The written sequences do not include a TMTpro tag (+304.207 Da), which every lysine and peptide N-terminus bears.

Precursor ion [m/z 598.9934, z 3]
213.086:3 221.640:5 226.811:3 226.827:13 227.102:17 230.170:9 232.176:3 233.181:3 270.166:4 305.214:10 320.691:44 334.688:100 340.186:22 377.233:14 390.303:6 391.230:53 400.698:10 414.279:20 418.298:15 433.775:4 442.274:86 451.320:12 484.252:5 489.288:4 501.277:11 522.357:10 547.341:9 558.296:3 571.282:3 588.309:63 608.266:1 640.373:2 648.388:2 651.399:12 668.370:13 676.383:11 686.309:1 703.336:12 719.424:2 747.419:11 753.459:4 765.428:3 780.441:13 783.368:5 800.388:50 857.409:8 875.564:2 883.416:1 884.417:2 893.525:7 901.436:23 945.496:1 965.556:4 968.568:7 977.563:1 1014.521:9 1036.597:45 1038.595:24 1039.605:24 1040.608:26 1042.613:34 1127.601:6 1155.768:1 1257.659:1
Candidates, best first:
  HPELITPDSPTQR (almost certain)
Monoisotopic mass: 1793.9597 Da
Intensity explained: 58%
Bonds covered: 9 of 12
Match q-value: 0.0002
Ions assigned: 334.688 b3 2+, 442.274 b1, 588.309 y5, 391.230 b4 2+, 800.388 y7, 901.436 y8, 340.186 internal PEL, 414.279 a1, 227.102 internal PE, 668.370 b3, 703.336 y6, 501.277 y4, 400.698 y7 2+, 305.214 whole tag, 1014.521 y9, 1127.601 y10, 221.640 b1 2+, 484.252 y4-NH3, 783.368 y7-NH3, 270.166 b2 2+, 489.288 b6-H2O 2+, 571.282 y5-NH3, 213.086 internal PD, 640.373 a3, 884.417 y8-NH3, 686.309 y6-NH3

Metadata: The sample was digested using trypsin. Acquisition was done on Orbitrap Fusion Lumos.